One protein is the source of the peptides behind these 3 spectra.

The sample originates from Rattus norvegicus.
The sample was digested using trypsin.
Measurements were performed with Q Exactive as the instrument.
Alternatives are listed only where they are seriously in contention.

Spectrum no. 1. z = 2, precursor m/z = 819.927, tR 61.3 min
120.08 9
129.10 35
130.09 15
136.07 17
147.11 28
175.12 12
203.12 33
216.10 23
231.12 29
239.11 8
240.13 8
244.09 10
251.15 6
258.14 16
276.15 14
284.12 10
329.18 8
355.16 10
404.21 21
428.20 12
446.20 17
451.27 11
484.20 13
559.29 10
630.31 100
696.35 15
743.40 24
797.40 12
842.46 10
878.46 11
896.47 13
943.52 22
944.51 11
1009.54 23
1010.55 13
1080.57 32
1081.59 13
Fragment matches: 129.10 = y1-H2O | 130.09 = y1-NH3 | 147.11 = y1 | 203.12 = a2 | 216.10 = internal-SQ | 231.12 = b2 | 239.11 = internal-HT | 251.15 = internal-IH | 258.14 = y2-H2O | 276.15 = y2 | 329.18 = y3-H2O | 355.16 = internal-PEGA | 404.21 = y4 | 428.20 = b4-H2O | 446.20 = b4 | 451.27 = internal-IHTV | 559.29 = b5 | 630.31 = y6 | 696.35 = b6 | 743.40 = y7 | 797.40 = b7 | 842.46 = y8 | 878.46 = b8-H2O | 896.47 = b8 | 943.52 = y9 | 1009.54 = b9 | 1080.57 = y10
Best hit: MVSQIHTVIPEGAEK (prob. 0.99)

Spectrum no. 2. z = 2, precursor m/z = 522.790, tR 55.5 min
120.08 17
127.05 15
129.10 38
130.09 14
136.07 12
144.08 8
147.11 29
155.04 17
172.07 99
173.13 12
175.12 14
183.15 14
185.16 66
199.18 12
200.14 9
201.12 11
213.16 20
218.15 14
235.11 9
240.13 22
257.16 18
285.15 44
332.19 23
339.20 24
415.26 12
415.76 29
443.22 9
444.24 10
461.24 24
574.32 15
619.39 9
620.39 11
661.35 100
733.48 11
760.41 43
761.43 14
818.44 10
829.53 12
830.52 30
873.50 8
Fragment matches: 129.10 = y1-H2O | 130.09 = y1-NH3 | 147.11 = y1 | 155.04 = b2-NH3 | 172.07 = b2 | 185.16 = internal-LV-CO | 200.14 = y2-H2O | 201.12 = y2-NH3 | 213.16 = internal-LV | 218.15 = y2 | 257.16 = a3 | 285.15 = b3 | 332.19 = y3 | 443.22 = y4-H2O | 461.24 = y4 | 574.32 = y5 | 661.35 = y6 | 760.41 = y7 | 873.50 = y8
Best hit: GNLVSIENAK (prob. 0.90)

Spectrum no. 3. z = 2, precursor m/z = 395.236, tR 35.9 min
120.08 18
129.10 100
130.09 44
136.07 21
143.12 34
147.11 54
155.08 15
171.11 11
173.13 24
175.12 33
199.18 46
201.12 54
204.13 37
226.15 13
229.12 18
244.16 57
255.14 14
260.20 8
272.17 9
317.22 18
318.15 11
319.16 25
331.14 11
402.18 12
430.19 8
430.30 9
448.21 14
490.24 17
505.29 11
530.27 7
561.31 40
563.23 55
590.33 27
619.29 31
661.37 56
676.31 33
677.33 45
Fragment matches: 129.10 = y1-H2O | 130.09 = y1-NH3 | 147.11 = y1 | 260.20 = y2 | 317.22 = y3 | 331.14 = internal-C[+57.0215]IG | 430.30 = y4 | 530.27 = b5 | 590.33 = y5 | 661.37 = y6
Best hit: KAC[+57.0215]IGLK (prob. 0.99)

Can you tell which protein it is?
Macrophage mannose receptor 1 (Mrc1, D3ZD31).

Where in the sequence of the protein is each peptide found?
MVSQIHTVIPEGAEK (495-509), KACIGLK (981-987), GNLVSIENAK (988-997).

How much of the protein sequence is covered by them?
Residues covered: 32; residues in the protein: 1463; coverage: 2%.